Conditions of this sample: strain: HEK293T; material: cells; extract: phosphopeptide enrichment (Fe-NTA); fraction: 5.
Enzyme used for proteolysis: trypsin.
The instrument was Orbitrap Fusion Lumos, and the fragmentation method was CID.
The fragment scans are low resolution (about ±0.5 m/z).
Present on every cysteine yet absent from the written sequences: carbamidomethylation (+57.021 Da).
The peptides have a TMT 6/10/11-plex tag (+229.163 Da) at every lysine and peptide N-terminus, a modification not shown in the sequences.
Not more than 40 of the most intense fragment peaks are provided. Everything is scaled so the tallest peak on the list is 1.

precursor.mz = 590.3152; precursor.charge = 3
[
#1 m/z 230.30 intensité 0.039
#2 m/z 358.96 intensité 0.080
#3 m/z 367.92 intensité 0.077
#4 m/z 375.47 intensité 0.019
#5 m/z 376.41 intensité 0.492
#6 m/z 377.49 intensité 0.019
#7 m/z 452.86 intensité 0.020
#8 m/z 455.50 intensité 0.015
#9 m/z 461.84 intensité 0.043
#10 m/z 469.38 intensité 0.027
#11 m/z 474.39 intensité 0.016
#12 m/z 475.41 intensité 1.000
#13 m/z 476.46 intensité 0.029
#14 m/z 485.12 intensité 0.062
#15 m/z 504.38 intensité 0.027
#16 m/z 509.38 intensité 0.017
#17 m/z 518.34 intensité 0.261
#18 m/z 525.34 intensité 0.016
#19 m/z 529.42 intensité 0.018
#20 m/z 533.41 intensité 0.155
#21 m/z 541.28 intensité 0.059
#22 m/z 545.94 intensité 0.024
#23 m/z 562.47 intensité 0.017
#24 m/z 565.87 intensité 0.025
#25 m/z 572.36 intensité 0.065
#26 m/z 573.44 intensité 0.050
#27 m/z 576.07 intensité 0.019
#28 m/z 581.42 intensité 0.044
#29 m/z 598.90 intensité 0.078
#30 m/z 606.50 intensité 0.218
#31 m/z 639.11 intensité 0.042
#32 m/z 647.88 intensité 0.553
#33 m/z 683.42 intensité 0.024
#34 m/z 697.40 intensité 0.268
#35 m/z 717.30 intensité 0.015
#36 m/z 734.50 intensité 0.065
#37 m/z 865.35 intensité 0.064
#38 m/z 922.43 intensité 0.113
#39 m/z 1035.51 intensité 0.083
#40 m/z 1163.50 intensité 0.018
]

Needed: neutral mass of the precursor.
Multiplying (m/z − 1.00728) by 3 gives a neutral mass of 1767.924 Da.

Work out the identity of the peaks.
376.41 y1 | 475.41 y2 | 606.50 y3 | 734.50 y4 | 367.92 y4++ | 565.87 y8++ | 865.35 b5 | 922.43 b6 | 461.84 b6++ | 1035.51 b7 | 518.34 b7++ | 1163.50 b8 | 647.88 b9++ | 541.28 b3-H3PO4 | 469.38 b7-H3PO4++ | 533.41 b8-H3PO4++ | 598.90 b9-H3PO4++ | 358.96 b1 or y4-H2O++ | 377.49 y1 isotope | 476.46 y2 isotope

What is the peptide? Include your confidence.
EVT[+79.9663]PEGLQMVK
Assignment confidence: 99%

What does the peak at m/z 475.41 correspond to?
At m/z 475.41 the ion is y2, which denotes the last 2 residues (VK), charge 1+.

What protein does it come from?
Bifunctional phosphoribosylaminoimidazole carboxylase/phosphoribosylaminoimidazole succinocarboxamide synthetase (PAICS, P22234), residues 236 to 246.